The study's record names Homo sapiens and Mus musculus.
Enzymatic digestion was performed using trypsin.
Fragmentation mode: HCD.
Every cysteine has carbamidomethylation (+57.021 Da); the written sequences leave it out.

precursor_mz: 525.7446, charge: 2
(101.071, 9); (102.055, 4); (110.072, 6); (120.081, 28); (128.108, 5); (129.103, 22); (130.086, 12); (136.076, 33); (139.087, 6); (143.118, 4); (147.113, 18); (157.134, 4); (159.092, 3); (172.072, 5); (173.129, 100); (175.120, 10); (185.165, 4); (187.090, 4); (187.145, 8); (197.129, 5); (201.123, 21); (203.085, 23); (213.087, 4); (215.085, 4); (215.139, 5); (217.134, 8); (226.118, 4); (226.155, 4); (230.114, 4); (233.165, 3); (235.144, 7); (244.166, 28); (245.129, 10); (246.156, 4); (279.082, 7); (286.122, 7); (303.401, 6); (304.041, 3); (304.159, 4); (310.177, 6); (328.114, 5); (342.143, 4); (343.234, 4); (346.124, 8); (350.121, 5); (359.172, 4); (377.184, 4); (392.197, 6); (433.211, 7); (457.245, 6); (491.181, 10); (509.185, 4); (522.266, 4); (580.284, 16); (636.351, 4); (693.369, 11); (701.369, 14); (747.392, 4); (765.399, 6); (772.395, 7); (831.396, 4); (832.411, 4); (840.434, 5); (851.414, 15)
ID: M[+15.9949]MAPFFYK (0.50) or MM[+15.9949]APFFYK (0.45)
Source protein: Plasma protease C1 inhibitor (Serping1, P97290) | Residues: 313-320
Fragment annotation (first sequence):
136.076 → imm Y
120.081 → imm F
129.103 → y1-H2O
147.113 → y1
701.369 → y5
130.086 → y1-NH3
286.122 → b3-CH4SO
279.082 → b2
772.395 → y6
457.245 → y3
310.177 → y2
392.197 → int(PFF)
350.121 → b3
215.085 → b2-CH4SO